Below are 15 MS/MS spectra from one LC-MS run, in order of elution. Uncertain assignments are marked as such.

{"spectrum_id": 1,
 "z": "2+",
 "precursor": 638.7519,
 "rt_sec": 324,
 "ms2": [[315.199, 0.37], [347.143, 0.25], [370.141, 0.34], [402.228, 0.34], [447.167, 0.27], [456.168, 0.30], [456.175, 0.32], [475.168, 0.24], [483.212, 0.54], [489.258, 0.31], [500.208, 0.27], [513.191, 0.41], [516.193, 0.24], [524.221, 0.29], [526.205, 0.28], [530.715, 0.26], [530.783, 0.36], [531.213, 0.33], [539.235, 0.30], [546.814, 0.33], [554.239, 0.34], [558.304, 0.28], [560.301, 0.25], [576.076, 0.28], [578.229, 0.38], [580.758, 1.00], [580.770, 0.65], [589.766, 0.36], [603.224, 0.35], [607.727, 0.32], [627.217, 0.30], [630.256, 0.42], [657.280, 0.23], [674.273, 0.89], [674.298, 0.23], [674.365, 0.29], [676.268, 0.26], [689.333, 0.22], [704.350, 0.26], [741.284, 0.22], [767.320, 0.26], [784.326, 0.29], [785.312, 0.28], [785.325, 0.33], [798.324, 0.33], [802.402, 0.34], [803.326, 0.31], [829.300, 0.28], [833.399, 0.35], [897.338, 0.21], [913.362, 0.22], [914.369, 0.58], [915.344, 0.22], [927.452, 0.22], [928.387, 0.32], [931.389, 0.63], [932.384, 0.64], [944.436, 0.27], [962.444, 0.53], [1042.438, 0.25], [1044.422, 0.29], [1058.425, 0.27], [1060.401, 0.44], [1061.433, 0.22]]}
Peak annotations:
315.199 y3-H3PO4
402.228 y4-H3PO4
475.168 b4
489.258 y5-H3PO4
500.208 y4
516.193 int(EEEQ)
530.715 y9++
531.213 y9++ iso1
589.766 prec-H3PO4++
603.224 b5
674.273 y6
704.350 y7-H3PO4
784.326 y7-H2O
785.312 y7-NH3
833.399 y8-H3PO4
913.362 y8-H2O
931.389 y8
932.384 y8 iso1
962.444 y9-H3PO4
1060.401 y9
Assignment: SEEEQSSSS[Phospho]VK
Assignment confidence: tentative, 50%
Lower-ranked matches: SEEEQSSS[Phospho]SVK - tentative, 40%; SEEEQSS[Phospho]SSVK - doubtful, 5%

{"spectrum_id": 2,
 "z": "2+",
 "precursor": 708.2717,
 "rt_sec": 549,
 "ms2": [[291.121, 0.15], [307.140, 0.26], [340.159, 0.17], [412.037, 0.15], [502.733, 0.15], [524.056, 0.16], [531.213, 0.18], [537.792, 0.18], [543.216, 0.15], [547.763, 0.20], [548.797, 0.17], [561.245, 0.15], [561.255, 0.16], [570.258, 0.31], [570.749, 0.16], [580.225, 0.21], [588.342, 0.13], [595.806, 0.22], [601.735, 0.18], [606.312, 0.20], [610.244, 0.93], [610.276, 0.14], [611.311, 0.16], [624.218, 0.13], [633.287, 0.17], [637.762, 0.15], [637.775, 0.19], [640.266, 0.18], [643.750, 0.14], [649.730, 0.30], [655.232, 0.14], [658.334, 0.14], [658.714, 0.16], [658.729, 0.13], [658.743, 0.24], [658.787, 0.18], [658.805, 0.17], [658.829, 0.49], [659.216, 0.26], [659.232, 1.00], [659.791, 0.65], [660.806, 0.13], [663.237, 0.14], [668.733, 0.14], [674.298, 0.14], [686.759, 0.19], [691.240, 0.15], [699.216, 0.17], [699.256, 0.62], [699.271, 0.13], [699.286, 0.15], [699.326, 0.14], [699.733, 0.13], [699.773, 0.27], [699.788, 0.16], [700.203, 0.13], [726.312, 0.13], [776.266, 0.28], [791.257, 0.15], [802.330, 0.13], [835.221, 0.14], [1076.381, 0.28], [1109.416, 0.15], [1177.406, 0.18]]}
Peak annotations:
307.140 y2
340.159 b3
640.266 b6
699.256 prec-H2O++
776.266 y5
1076.381 y8
1109.416 b9
1177.406 y9
Assignment: THTGENPY[Phospho]EC[Carbamidomethyl]K
Assignment confidence: fairly confident, 90%
Calculated mass: 1414.5224 Da; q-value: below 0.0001

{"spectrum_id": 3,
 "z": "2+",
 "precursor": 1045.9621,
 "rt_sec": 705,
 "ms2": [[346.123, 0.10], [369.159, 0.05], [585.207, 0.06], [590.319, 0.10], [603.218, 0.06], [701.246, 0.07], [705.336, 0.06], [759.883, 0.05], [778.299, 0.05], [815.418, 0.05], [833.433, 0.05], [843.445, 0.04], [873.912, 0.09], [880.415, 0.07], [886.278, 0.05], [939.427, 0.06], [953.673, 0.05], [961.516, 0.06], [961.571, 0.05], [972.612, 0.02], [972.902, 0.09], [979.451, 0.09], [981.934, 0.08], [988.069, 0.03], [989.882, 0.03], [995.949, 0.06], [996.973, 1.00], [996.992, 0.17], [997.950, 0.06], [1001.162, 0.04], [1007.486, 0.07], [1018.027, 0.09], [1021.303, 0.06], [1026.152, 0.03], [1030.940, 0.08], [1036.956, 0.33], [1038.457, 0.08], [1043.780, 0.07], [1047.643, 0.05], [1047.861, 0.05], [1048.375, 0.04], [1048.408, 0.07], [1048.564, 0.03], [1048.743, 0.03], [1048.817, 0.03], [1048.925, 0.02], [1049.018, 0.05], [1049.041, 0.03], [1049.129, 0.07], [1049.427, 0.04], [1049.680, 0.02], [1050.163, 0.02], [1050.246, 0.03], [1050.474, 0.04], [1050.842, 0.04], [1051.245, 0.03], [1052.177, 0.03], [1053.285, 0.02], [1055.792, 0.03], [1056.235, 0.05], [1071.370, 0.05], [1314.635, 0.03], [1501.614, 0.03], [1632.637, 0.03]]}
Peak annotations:
346.123 b3
585.207 b5-H2O
590.319 y5
603.218 b5
705.336 y6
759.883 y14-H3PO4++
815.418 y7-H2O
833.433 y7
961.516 y8
972.902 b17++
996.973 prec-H3PO4++
1036.956 prec-H2O++
1314.635 y11
1501.614 b13
Assignment: SEEEQSSSS[Phospho]VKKDETNVK
Assignment confidence: tentative, 50%
Lower-ranked matches: SEEEQSSS[Phospho]SVKKDETNVK - doubtful, 35%; SEEEQSS[Phospho]SSVKKDETNVK - doubtful, 10%; SEEEQS[Phospho]SSSVKKDETNVK - doubtful, 5%

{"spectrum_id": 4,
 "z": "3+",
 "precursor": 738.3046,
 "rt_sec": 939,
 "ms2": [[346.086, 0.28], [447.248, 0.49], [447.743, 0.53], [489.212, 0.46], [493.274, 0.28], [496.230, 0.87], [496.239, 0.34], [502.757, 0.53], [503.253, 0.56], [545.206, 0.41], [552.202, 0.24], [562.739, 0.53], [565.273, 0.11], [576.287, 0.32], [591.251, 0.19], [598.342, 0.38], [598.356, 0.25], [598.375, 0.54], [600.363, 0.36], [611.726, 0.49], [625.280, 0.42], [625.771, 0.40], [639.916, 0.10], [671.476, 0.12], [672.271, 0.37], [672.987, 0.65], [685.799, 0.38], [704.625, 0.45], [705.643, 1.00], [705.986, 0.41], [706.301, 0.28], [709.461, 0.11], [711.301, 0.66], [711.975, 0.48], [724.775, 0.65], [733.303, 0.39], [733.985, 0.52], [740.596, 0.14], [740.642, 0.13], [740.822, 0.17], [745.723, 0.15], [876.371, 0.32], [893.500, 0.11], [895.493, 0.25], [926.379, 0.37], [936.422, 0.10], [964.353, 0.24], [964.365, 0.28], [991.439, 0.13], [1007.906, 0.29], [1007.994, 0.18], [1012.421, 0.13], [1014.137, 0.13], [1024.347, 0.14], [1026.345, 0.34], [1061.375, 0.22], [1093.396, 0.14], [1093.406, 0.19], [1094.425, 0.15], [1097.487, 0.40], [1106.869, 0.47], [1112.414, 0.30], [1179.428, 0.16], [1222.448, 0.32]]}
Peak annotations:
447.248 y8-H3PO4++
493.274 b5-H3PO4
496.230 y8++
562.739 b10-H3PO4++
576.287 y10-H3PO4++
591.251 b5
598.356 y5
611.726 b10++
625.280 y10++
705.643 prec-H3PO4+++
724.775 b12++
876.371 y7-H2O
964.365 b8
991.439 y8
1093.406 b9
1222.448 b10
Assignment: T[Phospho]PSPKEEDEEPES[Phospho]PPEKK
Assignment confidence: tentative, 55%
Lower-ranked matches: TPS[Phospho]PKEEDEEPES[Phospho]PPEKK - doubtful, 35%

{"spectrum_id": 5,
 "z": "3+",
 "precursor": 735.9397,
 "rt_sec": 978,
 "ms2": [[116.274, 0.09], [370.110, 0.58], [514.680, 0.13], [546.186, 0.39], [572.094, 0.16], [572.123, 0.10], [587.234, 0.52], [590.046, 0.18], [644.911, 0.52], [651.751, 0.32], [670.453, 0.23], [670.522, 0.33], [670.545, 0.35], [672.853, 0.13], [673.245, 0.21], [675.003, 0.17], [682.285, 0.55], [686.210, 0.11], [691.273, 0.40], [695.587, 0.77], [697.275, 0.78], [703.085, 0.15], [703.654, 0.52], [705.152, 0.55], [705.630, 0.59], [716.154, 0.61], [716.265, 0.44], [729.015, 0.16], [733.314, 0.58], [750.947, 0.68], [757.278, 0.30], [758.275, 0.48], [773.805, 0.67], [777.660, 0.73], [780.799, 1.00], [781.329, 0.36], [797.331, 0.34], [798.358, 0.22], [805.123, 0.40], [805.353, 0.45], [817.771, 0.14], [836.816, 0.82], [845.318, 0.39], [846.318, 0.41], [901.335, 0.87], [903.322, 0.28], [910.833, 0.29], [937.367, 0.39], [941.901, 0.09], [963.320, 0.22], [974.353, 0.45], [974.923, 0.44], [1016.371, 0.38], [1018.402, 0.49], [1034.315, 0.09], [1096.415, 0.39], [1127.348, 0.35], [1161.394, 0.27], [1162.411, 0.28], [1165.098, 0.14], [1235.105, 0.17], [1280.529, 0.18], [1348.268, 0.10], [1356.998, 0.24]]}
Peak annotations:
587.234 y9++
651.751 y10++
716.265 y11++
780.799 y12++
805.353 y7-H3PO4
836.816 y13-NH3++
845.318 y13++
901.335 y14-NH3++
903.322 y7
974.353 y15++
Assignment: EEEEEEEENRMS[Phospho]EEAEK
Assignment confidence: fairly confident, 90%
Calculated mass: 2204.7940 Da; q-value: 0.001

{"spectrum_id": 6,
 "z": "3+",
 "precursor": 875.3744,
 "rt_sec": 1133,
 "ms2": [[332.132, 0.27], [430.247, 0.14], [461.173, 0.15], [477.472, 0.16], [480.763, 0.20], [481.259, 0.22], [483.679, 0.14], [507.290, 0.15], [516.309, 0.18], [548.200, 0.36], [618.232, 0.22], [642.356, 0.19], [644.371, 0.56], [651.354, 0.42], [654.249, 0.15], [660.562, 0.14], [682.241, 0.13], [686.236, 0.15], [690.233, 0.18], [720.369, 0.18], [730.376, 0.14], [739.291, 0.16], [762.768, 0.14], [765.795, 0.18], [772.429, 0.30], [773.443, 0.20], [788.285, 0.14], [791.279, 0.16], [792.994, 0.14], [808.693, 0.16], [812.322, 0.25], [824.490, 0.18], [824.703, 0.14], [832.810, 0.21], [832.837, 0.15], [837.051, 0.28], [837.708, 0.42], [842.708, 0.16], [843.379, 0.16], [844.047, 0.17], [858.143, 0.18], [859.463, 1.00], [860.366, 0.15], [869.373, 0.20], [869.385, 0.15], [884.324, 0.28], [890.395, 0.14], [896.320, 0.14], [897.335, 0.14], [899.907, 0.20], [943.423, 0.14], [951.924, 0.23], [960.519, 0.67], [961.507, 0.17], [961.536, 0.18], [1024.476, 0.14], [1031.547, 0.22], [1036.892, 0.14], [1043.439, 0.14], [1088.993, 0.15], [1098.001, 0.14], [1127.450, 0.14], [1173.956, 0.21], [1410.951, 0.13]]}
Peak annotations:
332.132 b3
461.173 b4
480.763 y8++
516.309 y4
548.200 b5
644.371 y5
772.429 y6
791.279 b8-H2O
842.708 prec-H3PO4+++
859.463 y7
869.373 prec-H2O+++
896.320 b9
899.907 y17-NH3++
943.423 y18-NH3++
951.924 y18++
960.519 y8
1031.547 y9
1098.001 y22-H3PO4++
Assignment: MAEESSSSSSSSS[Phospho]PTAATSQQQQLK
Assignment confidence: tentative, 40%
Lower-ranked matches: MAEESSSSSSSS[Phospho]SPTAATSQQQQLK - doubtful, 20%; MAEESSSSSSSSSPT[Phospho]AATSQQQQLK - doubtful, 10%; MAEESSSSSSS[Phospho]SSPTAATSQQQQLK - doubtful, 5%; none of these - doubtful, 25%

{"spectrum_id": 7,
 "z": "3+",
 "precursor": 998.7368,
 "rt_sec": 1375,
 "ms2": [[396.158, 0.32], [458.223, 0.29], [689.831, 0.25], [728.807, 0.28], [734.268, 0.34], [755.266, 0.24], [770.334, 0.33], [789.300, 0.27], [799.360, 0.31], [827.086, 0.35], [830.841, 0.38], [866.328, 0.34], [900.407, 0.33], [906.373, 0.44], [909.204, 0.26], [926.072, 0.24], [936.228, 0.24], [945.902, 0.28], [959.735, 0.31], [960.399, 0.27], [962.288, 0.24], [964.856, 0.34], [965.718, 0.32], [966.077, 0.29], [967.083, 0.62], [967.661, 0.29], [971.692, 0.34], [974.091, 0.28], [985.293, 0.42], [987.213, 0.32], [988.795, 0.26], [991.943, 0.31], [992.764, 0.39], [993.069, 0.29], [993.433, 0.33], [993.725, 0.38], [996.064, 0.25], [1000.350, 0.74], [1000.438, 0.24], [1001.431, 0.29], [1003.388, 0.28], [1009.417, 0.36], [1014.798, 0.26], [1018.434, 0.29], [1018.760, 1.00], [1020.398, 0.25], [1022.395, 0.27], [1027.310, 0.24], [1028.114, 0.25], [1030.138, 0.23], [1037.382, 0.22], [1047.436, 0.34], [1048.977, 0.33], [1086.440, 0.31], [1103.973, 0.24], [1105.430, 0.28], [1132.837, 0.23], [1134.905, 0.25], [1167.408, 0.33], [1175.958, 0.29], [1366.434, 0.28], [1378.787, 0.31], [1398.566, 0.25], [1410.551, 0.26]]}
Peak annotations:
789.300 b11
945.902 y17++
966.077 prec-H3PO4+++
993.069 prec-NH3+++
1009.417 y19-NH3++
Assignment: SAGC[Carbamidomethyl]GGGGGAGGGGGSSSGGGSPQSY[Phospho]EELQTQR
Assignment confidence: doubtful, 25%
Lower-ranked matches: SAGC[Carbamidomethyl]GGGGGAGGGGGSSSGGGS[Phospho]PQSYEELQTQR - doubtful, 15%; SAGC[Carbamidomethyl]GGGGGAGGGGGSSSGGGSPQS[Phospho]YEELQTQR - doubtful, 5%; S[Phospho]AGC[Carbamidomethyl]GGGGGAGGGGGSSSGGGSPQSYEELQTQR - doubtful, 5%; none of these - tentative, 50%

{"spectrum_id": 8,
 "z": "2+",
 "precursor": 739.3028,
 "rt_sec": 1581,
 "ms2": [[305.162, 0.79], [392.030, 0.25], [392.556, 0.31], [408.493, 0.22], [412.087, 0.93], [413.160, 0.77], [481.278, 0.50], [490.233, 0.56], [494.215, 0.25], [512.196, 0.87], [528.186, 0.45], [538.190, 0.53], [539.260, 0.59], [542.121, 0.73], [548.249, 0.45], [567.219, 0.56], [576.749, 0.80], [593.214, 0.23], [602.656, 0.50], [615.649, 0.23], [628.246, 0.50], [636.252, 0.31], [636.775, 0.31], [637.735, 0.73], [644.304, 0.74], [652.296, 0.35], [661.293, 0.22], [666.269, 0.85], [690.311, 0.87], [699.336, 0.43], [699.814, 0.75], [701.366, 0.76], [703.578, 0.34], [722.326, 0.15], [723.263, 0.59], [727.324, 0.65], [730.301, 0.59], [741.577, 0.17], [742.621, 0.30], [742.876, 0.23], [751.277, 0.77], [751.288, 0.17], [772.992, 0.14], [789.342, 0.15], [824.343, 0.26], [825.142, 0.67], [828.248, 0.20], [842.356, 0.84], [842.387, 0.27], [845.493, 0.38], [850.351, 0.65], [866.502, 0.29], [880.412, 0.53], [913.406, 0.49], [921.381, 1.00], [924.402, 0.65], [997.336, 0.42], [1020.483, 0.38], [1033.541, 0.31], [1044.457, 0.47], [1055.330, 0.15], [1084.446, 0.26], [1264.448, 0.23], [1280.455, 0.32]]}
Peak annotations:
305.162 y2-NH3
413.160 b7-NH3++
528.186 int(NY[Phospho]AV)
628.246 b5
636.252 y4
690.311 prec-H3PO4++
727.324 b6
730.301 prec-H2O++
751.277 y5
824.343 b7-H2O
842.356 b7
850.351 y6
921.381 y7
Assignment: KANY[Phospho]AVDAY[Phospho]FR
Assignment confidence: fairly confident, 90%
Calculated mass: 1476.5840 Da; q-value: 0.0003

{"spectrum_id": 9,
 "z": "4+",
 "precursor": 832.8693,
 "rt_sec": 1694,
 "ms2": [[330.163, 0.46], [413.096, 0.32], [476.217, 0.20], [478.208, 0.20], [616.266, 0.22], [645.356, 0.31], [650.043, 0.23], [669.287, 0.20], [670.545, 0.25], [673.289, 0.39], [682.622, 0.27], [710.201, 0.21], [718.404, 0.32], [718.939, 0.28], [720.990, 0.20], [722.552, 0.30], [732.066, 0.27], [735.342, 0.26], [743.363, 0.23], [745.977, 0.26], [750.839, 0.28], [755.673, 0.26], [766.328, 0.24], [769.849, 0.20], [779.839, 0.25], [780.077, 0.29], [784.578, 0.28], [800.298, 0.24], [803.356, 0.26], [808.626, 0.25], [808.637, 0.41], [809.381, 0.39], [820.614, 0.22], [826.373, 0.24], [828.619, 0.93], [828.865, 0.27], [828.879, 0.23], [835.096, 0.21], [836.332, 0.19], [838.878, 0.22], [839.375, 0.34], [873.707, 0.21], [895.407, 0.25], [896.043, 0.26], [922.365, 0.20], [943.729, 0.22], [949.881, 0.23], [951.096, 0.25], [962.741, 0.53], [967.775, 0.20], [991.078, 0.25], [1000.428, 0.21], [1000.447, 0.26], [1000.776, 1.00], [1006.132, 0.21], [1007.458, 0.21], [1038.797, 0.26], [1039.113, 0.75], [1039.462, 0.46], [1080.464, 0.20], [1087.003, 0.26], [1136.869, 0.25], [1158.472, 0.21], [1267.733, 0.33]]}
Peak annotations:
330.163 b3
645.356 y6
743.363 b15++
755.673 b22+++
826.373 y7
828.619 prec-NH3++++
828.865 prec-NH3++++ iso1
838.878 y15++
839.375 y15++ iso1
922.365 y16++
943.729 y26+++
962.741 y27+++
1000.428 y28+++
1038.797 y29+++
1080.464 b21-H2O++
1158.472 y21++
Assignment: TIDLGAAAHYTGDKAS[Phospho]PDQNASTHT[Phospho]PQSSVK
Assignment confidence: tentative, 45%
Lower-ranked matches: TIDLGAAAHYTGDKASPDQNAS[Phospho]THT[Phospho]PQSSVK - doubtful, 20%; TIDLGAAAHYTGDKASPDQNAST[Phospho]HT[Phospho]PQSSVK - doubtful, 5%; TIDLGAAAHYTGDKAS[Phospho]PDQNAS[Phospho]THTPQSSVK - doubtful, 5%; none of these - doubtful, 25%

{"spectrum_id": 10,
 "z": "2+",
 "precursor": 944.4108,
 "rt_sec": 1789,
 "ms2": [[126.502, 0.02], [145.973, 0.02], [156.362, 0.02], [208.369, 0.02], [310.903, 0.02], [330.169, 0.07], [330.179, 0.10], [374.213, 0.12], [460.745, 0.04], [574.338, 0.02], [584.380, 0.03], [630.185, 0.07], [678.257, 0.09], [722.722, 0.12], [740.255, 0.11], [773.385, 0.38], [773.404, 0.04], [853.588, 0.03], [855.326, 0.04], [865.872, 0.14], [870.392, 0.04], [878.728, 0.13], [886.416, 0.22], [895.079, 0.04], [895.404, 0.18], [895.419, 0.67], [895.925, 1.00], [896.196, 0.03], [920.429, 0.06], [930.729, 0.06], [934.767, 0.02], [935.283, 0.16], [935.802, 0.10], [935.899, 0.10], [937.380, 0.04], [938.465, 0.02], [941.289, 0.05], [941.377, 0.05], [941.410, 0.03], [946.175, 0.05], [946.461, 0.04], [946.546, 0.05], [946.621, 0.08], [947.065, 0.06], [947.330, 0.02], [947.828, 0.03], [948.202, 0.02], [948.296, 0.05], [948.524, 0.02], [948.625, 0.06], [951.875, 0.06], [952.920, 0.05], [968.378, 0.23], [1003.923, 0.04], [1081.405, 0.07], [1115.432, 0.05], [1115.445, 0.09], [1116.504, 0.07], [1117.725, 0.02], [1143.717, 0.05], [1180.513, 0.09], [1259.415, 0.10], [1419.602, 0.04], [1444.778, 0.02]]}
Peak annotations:
330.179 b3
740.255 b6
773.385 y7
870.392 b8-H3PO4
895.419 prec-H3PO4++
895.925 prec-H3PO4++ iso1
935.899 prec-NH3++
968.378 b8
1115.445 b9
Assignment: KNSS[Phospho]QDDLFPTSDTPR
Assignment confidence: fairly confident, 85%
Lower-ranked matches: none of these - doubtful, 15%
Calculated mass: 1886.8048 Da; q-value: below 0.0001

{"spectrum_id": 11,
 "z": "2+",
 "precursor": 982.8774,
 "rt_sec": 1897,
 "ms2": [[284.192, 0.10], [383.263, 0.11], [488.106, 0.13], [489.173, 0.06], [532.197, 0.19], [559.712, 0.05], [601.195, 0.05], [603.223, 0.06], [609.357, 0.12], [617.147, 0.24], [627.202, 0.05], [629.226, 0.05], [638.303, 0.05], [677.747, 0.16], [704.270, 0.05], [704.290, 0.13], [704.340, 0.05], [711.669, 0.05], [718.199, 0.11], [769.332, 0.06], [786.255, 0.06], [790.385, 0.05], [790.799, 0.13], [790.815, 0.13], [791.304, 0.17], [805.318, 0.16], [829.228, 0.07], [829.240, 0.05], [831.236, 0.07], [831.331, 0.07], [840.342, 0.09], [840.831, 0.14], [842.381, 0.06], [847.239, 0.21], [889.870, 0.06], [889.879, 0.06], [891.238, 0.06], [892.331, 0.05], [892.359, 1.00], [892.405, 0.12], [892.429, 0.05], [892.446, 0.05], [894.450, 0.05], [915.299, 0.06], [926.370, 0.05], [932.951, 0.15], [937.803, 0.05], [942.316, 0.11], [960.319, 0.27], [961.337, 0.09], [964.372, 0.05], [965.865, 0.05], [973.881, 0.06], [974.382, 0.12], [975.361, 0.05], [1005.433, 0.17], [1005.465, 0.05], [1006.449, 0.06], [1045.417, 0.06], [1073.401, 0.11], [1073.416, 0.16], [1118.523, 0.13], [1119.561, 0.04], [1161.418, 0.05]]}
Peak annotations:
488.106 b3
532.197 y3
603.223 y4
617.147 b4
704.270 y5
718.199 b5
805.318 y6
829.228 b6-H2O
847.239 b6
892.359 y7
942.316 b7-H2O
960.319 b7
973.881 prec-H2O++
974.382 prec-NH3++
1005.433 y8
1073.401 b8
1118.523 y9
Assignment: DY[Phospho]EETELISTTANY[Phospho]R
Assignment confidence: fairly confident, 90%
Calculated mass: 1963.7490 Da; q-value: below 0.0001

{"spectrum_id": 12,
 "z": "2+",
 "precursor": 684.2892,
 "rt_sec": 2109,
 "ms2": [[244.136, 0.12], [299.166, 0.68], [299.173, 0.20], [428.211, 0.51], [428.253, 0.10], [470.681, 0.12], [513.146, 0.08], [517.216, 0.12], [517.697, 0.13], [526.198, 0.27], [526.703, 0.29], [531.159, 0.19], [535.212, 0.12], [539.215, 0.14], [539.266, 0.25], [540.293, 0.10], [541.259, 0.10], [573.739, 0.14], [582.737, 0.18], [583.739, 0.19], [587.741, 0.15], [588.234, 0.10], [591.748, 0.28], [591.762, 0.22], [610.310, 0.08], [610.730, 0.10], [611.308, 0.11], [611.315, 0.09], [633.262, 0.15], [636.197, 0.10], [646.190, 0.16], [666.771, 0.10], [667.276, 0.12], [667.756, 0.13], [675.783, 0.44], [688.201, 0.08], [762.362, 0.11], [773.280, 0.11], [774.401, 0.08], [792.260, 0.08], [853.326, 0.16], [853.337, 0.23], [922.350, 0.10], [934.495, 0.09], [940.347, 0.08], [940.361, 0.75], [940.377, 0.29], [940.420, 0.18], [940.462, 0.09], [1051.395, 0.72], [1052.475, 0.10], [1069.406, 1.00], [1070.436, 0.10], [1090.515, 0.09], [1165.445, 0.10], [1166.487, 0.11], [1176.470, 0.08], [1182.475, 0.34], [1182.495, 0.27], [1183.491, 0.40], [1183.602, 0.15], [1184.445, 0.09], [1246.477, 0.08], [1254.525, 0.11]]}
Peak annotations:
299.173 b3
428.211 b4
470.681 y7++
526.198 y8-H2O++
526.703 y8-NH3++
535.212 y8++
539.266 y4
582.737 y9-H2O++
591.748 y9++
610.310 y5
675.783 prec-NH3++
853.326 y6
922.350 y7-H2O
940.361 y7
1051.395 y8-H2O
1069.406 y8
1165.445 y9-NH3
1182.495 y9
Assignment: NALESY[Phospho]AFNMK
Assignment confidence: confident, 99%
Calculated mass: 1366.5629 Da; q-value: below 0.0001

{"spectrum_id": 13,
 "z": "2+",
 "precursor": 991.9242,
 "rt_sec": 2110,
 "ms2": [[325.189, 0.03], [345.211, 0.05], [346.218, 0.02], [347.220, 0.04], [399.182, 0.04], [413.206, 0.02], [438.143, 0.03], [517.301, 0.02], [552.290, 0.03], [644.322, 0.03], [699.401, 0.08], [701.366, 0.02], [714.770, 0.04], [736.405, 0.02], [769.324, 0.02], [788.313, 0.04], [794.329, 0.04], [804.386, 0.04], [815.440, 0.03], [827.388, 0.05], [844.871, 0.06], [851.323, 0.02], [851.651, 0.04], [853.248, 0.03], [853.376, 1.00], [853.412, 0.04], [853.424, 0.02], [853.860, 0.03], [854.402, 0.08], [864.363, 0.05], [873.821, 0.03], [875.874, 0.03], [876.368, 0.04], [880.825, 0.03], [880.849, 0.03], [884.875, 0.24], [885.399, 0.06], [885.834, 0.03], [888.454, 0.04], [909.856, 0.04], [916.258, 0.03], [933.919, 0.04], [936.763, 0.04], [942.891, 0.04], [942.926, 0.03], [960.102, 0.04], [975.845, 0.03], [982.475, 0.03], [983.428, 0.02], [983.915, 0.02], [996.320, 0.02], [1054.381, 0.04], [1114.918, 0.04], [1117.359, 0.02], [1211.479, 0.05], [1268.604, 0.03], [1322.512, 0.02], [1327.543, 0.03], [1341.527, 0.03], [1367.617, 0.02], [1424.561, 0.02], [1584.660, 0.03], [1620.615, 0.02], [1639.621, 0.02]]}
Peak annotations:
345.211 y3
399.182 b4
699.401 y7
875.874 y16-H2O++
876.368 y16-NH3++
884.875 y16++
942.926 prec-H3PO4++
1054.381 b9
1211.479 y11
1322.512 y12-H2O
1584.660 y14
1620.615 b15-H2O
Assignment: VDPSLMEDS[Phospho]DDGPSLPTK
Assignment confidence: fairly confident, 90%
Calculated mass: 1981.8228 Da; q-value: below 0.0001

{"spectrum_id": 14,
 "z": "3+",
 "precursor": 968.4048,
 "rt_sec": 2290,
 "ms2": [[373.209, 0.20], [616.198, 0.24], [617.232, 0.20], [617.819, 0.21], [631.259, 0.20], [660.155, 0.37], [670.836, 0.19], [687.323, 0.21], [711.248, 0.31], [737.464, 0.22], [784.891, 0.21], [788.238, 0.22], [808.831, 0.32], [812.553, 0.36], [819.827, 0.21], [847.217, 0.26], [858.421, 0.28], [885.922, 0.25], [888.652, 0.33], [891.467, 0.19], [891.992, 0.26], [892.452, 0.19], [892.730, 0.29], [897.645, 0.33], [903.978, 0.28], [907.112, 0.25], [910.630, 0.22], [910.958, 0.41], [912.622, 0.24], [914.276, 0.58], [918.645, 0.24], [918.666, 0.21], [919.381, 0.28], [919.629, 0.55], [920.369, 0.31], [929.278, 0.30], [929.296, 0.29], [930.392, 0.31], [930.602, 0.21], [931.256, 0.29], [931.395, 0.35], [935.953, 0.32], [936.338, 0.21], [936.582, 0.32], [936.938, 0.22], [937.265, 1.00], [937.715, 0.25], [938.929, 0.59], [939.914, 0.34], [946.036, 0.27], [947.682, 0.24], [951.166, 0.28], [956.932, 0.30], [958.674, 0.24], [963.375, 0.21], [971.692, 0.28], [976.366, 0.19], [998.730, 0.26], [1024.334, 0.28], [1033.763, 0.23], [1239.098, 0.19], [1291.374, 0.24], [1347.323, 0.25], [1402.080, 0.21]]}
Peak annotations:
373.209 y3
660.155 b5
670.836 y11++
784.891 y13++
885.922 y15++
Assignment: DDDAY[Phospho]KTEDSDDIHFEPVVQMPEK
Assignment confidence: fairly confident, 90%
Calculated mass: 2902.1892 Da; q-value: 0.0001

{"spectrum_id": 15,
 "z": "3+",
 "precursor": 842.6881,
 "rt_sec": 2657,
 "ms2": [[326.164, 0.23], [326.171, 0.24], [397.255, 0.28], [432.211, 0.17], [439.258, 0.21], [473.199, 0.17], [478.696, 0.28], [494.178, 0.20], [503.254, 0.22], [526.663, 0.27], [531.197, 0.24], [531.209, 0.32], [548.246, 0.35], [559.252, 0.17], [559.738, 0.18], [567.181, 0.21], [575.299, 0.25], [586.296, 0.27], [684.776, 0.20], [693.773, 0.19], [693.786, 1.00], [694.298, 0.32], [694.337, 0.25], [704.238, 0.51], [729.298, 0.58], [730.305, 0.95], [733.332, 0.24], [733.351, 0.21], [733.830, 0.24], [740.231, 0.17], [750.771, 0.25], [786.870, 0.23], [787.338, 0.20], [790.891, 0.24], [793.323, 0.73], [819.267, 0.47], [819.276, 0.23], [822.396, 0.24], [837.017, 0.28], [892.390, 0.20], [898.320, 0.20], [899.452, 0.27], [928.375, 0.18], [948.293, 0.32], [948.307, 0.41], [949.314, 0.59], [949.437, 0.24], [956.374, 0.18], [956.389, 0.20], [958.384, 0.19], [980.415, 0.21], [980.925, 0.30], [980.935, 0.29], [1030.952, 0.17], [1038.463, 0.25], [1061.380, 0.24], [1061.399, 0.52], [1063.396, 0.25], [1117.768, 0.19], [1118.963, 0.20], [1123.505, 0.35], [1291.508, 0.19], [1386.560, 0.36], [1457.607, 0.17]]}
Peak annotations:
326.171 int(PEV)
439.258 int(PEVL)
503.254 int(PEYL)
531.197 y8++
684.776 y11-H2O++
693.786 y11++
704.238 y5
729.298 y12++
793.323 b7
819.267 y6
837.017 prec-NH3+++
948.307 y7
956.389 b8
980.415 y16++
980.925 y16++ iso1
1030.952 y17++
1061.399 y8
1386.560 y11
1457.607 y12
Assignment: TFC[Carbamidomethyl]GTPEYLAPEVLEDNDY[Phospho]GR
Assignment confidence: confident, 99%
Calculated mass: 2525.0458 Da; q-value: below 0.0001

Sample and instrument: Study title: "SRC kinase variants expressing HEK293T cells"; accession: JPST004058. Sample origin: Homo sapiens. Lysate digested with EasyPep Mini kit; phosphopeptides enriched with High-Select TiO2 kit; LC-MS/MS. The sample: strain: HEK293T; material: cell lysate; extract: TiO2 phosphopeptide enrichment. The protease used was trypsin.